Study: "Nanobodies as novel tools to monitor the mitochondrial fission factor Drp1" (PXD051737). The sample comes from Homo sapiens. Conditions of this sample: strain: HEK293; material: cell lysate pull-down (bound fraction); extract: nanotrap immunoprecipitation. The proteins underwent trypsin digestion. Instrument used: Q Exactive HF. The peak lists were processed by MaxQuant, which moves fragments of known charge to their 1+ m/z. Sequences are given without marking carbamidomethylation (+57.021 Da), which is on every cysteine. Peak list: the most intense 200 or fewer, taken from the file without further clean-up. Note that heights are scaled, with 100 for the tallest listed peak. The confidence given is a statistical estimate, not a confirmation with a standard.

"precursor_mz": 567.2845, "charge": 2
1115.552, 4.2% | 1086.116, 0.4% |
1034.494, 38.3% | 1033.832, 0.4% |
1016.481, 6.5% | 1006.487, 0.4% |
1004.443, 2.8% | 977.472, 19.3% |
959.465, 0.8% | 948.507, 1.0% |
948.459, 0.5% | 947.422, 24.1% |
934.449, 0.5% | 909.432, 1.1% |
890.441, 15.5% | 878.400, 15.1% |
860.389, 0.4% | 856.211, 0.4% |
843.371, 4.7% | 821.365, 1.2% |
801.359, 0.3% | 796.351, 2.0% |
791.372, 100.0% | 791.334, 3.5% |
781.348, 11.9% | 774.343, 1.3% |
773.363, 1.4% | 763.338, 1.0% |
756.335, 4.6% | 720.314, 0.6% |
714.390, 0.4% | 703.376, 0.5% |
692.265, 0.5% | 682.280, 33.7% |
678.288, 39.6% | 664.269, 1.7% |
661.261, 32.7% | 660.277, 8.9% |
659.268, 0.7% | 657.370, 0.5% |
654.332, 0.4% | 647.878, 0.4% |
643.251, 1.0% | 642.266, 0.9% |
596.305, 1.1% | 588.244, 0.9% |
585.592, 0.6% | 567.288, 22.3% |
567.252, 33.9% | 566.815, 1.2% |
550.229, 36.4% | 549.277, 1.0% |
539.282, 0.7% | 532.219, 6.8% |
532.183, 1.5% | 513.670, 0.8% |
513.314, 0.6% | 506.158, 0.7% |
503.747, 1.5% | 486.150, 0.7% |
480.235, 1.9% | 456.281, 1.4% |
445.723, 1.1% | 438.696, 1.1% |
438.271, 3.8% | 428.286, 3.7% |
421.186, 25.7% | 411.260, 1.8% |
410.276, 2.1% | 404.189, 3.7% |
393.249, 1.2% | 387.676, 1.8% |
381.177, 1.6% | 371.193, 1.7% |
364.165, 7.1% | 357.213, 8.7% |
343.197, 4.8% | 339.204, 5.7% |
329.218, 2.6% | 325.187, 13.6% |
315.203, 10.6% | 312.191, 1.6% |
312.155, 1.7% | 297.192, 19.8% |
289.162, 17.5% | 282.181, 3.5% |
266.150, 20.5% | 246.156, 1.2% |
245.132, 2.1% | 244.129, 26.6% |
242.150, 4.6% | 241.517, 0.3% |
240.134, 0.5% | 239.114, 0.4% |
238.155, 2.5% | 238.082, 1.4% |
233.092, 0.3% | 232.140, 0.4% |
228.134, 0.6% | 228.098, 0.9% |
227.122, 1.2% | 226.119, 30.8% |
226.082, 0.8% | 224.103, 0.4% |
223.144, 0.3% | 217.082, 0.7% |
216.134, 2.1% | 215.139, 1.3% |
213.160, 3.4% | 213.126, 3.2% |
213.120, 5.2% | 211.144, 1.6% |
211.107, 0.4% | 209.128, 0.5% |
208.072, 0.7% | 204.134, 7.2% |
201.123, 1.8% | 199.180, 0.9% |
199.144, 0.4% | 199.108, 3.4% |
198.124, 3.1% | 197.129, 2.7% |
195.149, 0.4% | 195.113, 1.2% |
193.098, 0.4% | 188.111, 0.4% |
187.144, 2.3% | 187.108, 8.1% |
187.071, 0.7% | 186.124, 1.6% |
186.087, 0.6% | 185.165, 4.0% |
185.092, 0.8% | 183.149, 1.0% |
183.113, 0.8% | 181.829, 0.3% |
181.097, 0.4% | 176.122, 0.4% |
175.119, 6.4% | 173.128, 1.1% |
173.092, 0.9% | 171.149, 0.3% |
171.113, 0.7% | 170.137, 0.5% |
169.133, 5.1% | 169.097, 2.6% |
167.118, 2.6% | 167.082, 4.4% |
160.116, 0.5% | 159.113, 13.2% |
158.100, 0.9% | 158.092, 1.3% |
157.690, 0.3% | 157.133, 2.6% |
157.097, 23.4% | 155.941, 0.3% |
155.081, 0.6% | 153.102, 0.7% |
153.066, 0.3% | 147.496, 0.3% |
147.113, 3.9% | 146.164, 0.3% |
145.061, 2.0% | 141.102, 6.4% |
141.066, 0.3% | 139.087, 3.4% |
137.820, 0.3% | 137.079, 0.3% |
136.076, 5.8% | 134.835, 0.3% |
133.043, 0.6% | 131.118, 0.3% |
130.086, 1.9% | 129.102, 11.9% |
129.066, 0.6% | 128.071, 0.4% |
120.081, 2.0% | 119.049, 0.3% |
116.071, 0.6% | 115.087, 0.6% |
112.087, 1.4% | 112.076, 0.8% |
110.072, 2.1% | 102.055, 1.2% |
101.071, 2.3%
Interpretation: VGSVLQEGCGK (0.99)
Chemical formula: C46H80N14O17S
Monoisotopic mass: 1132.5547 Da
Error: -0.2 ppm
Share of listed intensity explained: 61%
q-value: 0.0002
From protein: Succinate dehydrogenase [ubiquinone] flavoprotein subunit, mitochondrial (SDHA, P31040)
Protein positions: 528-538
Protein's organism: Homo sapiens
Observed mass: 1132.554 Da
Residues whose order the peaks leave open: none
What each peak is: 101.071 is imm. Q, 102.055 is imm. E, 129.102 is a2, 130.086 is y1-NH3, 133.043 is imm. C(cam), 139.087 is b2-H2O, 145.061 is int(GS), 147.113 is y1, 157.097 is b2, 185.165 is int(VL-CO), 186.124 is y2-H2O, 187.071 is int(EG), 187.108 is y2-NH3, 188.111 is y2-NH3 M+1, 204.134 is y2, 213.160 is int(VL), 216.134 is a3, 226.119 is b3-H2O, 227.122 is b3-H2O M+1, 242.150 is int(LQ), 244.129 is b3, 245.132 is b3 M+1, 315.203 is a4, 325.187 is b4-H2O, 343.197 is b4, 357.213 is int(GSVL), 364.165 is y3, 371.193 is int(LQE), 387.676 is y7-NH3²⁺, 421.186 is y4, 428.286 is a5, 438.271 is b5-H2O, 445.723 is y8²⁺, 456.281 is b5, 480.235 is y9-H2O²⁺, 532.219 is y5-H2O, 550.229 is y5, 567.288 is p²⁺, 660.277 is y6-H2O, 661.261 is y6-NH3, 678.288 is y6, 773.363 is y7-H2O, 774.343 is y7-NH3, 791.372 is y7, 890.441 is y8, 959.465 is y9-H2O, 977.472 is y9, 1016.481 is y10-H2O, 1034.494 is y10